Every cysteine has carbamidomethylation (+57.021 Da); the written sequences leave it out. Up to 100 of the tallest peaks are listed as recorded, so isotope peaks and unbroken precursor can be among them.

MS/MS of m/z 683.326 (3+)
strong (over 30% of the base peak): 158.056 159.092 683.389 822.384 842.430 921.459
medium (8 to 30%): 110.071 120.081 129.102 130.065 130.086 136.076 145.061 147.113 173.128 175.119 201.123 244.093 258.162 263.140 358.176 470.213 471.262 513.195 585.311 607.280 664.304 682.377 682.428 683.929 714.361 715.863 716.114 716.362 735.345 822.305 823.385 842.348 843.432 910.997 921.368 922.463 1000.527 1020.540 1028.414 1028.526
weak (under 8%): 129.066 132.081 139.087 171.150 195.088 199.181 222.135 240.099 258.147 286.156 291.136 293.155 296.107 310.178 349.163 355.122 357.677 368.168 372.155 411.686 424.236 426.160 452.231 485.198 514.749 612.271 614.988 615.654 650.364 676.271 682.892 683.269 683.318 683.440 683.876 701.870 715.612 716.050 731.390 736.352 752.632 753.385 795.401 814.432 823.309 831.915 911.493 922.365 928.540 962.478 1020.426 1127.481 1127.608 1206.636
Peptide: [Carbamyl]-GGSLINEQWVVSAGHCYK (prob. 99%)
Mods: carbamylation on the N-terminus; Calculated monoisotopic mass: 2046.9582 Da; Taxon: Homo sapiens; Observed mass: 2046.956 Da; Residues the ladder does not order: G1-G2, S3-L4, Q8-V11
Assigned peaks:
- y(1), 147.113
- y(2), 310.178
- y(3), 470.213
- y(4), 607.280
- y(5), 664.304
- y(6), 735.345
- y(6)^2, 368.168
- y(7)^2, 411.686
- b(2), 158.056
- b(4), 358.176
- b(5), 471.262
- b(6), 585.311
- b(7), 714.361
- y(1)-H2O, 129.102
- y(1)-NH3, 130.086
- y(2)-NH3, 293.155
- a(2), 130.065
- GSL internal, 258.147
- GHC internal, 355.122
- NEQ internal, 372.155
- AGHC internal, 426.160
- imm H, 110.071
- imm Y, 136.076
- imm W, 159.092
- y(6) isotope, 736.352

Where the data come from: In terms of species, the sample is from Homo sapiens. The sample: clinical group: histologically normal; time: adult; material: pancreas; extract: SDS-PAGE gel protein fractionation; method: gel fractionation, LTQ Orbitrap Elite; fraction: 19. The method of fragmentation was HCD.